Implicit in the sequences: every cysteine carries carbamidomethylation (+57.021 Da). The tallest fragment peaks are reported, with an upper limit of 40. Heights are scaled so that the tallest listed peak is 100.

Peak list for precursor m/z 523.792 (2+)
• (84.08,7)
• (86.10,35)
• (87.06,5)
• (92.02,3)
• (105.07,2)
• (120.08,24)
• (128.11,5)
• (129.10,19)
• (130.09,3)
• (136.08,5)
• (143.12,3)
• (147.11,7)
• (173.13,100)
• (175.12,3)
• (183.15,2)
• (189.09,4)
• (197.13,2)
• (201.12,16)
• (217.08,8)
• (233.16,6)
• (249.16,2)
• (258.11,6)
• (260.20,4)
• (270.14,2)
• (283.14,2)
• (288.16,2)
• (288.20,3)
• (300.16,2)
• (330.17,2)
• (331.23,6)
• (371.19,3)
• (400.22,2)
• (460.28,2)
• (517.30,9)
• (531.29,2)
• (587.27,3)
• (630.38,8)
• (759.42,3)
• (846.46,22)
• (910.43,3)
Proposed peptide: SISEIGEALK
Match confidence: very high
Modifications: none
Theoretical neutral mass: 1045.5655 Da
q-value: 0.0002
Observed mass: 1045.569 Da
Annotated peaks: {"y1": 147.11, "y2": 260.20, "y3": 331.23, "y4": 460.28, "y5": 517.30, "y6": 630.38, "y8": 846.46, "b2": 201.12, "b3": 288.16, "y1-H2O": 129.10, "y1-NH3": 130.09, "b3-H2O": 270.14, "a2": 173.13, "int. SE-CO": 189.09, "int. SE": 217.08, "int. GEA": 258.11, "int. EIG": 300.16, "int. ISE": 330.17, "int. IGEA": 371.19, "imm. K-NH3": 84.08, "imm. L/I": 86.10}

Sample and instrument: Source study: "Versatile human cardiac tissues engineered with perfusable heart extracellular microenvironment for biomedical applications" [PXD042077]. Organism: Sus scrofa domesticus. Experimental condition: material: decellularized heart extracellular matrix hydrogel. The protease here was trypsin. Instrument used: Q Exactive HF. Fragmentation used: HCD.